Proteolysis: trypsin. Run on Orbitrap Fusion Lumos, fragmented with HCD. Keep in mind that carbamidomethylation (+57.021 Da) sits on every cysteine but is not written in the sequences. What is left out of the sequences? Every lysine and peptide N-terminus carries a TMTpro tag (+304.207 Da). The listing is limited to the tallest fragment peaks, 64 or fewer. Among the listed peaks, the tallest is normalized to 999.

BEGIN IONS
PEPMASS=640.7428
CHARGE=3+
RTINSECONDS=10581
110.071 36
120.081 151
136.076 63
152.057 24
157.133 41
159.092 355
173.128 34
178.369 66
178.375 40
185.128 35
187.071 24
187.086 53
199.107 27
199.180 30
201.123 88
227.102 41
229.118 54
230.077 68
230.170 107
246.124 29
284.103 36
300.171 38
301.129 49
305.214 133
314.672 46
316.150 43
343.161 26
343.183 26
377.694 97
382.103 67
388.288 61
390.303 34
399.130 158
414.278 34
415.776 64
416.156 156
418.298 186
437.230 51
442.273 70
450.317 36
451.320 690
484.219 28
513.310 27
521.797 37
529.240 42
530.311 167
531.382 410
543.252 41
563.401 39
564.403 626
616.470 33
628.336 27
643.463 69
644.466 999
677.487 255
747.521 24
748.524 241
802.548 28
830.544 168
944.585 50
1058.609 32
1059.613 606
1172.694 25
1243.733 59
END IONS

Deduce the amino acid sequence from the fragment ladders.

The 3+ precursor ion, m/z 640.7428, has neutral mass 1919.207 Da.

Stepping through the y ions from the C-terminus, beginning from water plus a proton (19.018):
y1 451.320: +432.302 = K(+304.21)
y2 564.403: +113.083 = L/I
y3 677.487: +113.084 = L/I
y4 748.524: +71.037 = A
How far from the last y ion to MH+? 1171.69 = residues not identified by this step

b series read N-terminus first; origin at a proton (1.007):
b1 418.298: +417.291 = L/I with the terminal +304.21
b2 531.382: +113.084 = L/I
b3 644.466: +113.084 = L/I
b4 830.544: +186.078 = W
b5 944.585: +114.041 = N
b6 1059.613: +115.028 = D
b7 1172.694: +113.081 = L/I
b8 1243.733: +71.039 = A
Gap between the last b ion and the whole peptide (MH+, less water): 658.47 = residues not identified by this step

Spectrum assigned to LLLWNDIAIIK (calc. 1919.211 Da). The mass differences alone cannot distinguish L from I.

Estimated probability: 99%
Fragment assignments: 451.320 is y1; 564.403 is y2; 677.487 is y3; 748.524 is y4; 418.298 is b1; 531.382 is b2; 644.466 is b3; 830.544 is b4; 944.585 is b5; 1059.613 is b6; 1172.694 is b7; 1243.733 is b8; 390.303 is a1; 616.470 is a3; 802.548 is a4; 157.133 is internal IA-CO; 185.128 is internal IA; 201.123 is internal DI-CO; 229.118 is internal DI; 230.077 is internal ND; 300.171 is internal LW; 301.129 is internal WN; 343.161 is internal NDI; 416.156 is internal WND; 529.240 is internal LWND; 159.092 is imm W; 305.214 is cleaved tag